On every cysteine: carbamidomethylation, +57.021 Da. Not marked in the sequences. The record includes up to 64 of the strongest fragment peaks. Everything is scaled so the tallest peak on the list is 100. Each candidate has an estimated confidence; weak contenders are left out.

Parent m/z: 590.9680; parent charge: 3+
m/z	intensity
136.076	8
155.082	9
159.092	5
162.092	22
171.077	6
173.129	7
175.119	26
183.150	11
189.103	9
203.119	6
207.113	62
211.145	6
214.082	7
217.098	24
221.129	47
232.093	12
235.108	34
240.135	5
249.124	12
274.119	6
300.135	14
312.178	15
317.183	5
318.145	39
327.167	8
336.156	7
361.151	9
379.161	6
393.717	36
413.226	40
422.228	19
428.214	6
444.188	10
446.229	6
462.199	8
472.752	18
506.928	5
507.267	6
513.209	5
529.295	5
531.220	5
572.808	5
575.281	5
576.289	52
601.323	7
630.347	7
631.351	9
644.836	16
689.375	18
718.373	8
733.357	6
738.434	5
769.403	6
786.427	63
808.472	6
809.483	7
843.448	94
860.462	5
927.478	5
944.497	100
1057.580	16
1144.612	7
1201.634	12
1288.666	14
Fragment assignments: {"Imm-Y": 136.076, "internal-GP": 155.082, "y1": 175.119, "internal-PL-CO": 183.150, "internal-PL": 211.145, "internal-SGS-H2O": 214.082, "b2-H2O": 217.098, "internal-TF-CO": 221.129, "internal-SGS": 232.093, "b2": 235.108, "internal-TF": 249.124, "y2": 312.178, "b3-H2O": 318.145, "b3": 336.156, "internal-FSGS": 379.161, "y6^2+": 393.717, "y3": 413.226, "y7^2+": 422.228, "y8^2+": 472.752, "y9^2+": 529.295, "y10^2+": 572.808, "y4": 576.289, "y11^2+": 601.323, "y12^2+": 644.836, "y5": 689.375, "y13^2+": 718.373, "y6-NH3": 769.403, "y6": 786.427, "y7": 843.448, "y8-NH3": 927.478, "y8": 944.497, "y9": 1057.580, "y10": 1144.612, "y11": 1201.634, "y12": 1288.666}
Peptide call: FSTFSGSITGPLYTHR, confident
Theoretical neutral mass: 1769.8737 Da
Intensity explained: 75%
Backbone bonds with an ion: 14 of 15
Organism: Mus musculus
Order taken from the database: F1-S2

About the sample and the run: Organism(s): Mus musculus. The sample: material: brain tryptic digest; dose: 500 ng peptide injected. Proteins were subjected to digestion with trypsin. The spectra come from Q Exactive, and fragmentation was by HCD.